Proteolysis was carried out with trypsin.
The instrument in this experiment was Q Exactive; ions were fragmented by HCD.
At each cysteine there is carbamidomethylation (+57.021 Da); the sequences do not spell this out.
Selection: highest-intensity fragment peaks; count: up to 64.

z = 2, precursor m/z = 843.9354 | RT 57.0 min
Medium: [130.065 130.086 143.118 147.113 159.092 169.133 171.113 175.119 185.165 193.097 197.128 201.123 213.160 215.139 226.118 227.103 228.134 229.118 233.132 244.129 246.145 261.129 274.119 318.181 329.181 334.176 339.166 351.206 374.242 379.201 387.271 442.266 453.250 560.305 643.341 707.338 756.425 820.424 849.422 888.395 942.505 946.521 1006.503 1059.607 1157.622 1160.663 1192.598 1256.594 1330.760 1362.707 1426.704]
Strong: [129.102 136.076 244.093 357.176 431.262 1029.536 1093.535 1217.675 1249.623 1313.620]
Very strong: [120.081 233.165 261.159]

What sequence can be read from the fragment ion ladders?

For precursor m/z 843.9354 and charge 2+: neutral mass 1685.856 Da.

In the y series, reading runs from the C-terminus and begins at water plus a proton (19.018):
y1 147.113: +128.095 = K
y 560.305: +413.192 = an open gap
y 707.338: +147.033 = M(+15.99)
y 820.424: +113.086 = L/I
y 1006.503: +186.079 = W
y 1093.535: +87.032 = S
Delta (MH+ - last y): 593.33 = an open gap

b ions read from the N-terminal end; the starting point is a proton (1.007):
b2 261.159: +260.152 = a gap (could be F + L/I, in either order)
b3 374.242: +113.083 = L/I
b4 431.262: +57.020 = G
b 1256.594: +825.332 = an open gap
b 1313.620: +57.026 = G
b 1426.704: +113.084 = L/I
What remains between the final b ion and the whole peptide (MH+, less water)? 242.15 = a gap (could be K + N, in either order)

From b 431.262, y 1093.535 and the neutral mass: 163.07 = Y
From b 1256.594, y 560.305 and the neutral mass: 129.03 = E
From b 1426.704, y 147.113 and the neutral mass: 114.05 = N

What the steps support is <gap 260.152>LGYSWLM(+15.99)EGLNK; they leave the rest open. Leu and Ile weigh the same, so both are written L.

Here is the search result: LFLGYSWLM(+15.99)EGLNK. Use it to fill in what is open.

260.152: LF, 260.152 by calculation
Peptide mass: 1685.849 Da (calculated).

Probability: 0.99
Peak labels:
Imm-F: 120.081
y1-H2O: 129.102
y1-NH3: 130.086
Imm-Y: 136.076
internal-LG-CO: 143.118
y1: 147.113
Imm-W: 159.092
internal-LG: 171.113
internal-LN: 228.134
internal-LM(+15.99)-CO: 233.132
a2: 233.165
y2-NH3: 244.129
internal-LM(+15.99): 261.129
b2: 261.159
internal-SW: 274.119
internal-FLG: 318.181
internal-LGY: 334.176
b3: 374.242
b4: 431.262
y5: 560.305
y6-CH4SO: 643.341
y6: 707.338
y7-CH4SO: 756.425
y7: 820.424
b7-H2O: 849.422
y8-CH4SO: 942.505
y8: 1006.503
y9-CH4SO: 1029.536
y9: 1093.535
y10-CH4SO: 1192.598
y11-CH4SO: 1249.623
b10: 1256.594
b11: 1313.620
y12-CH4SO: 1362.707
b12: 1426.704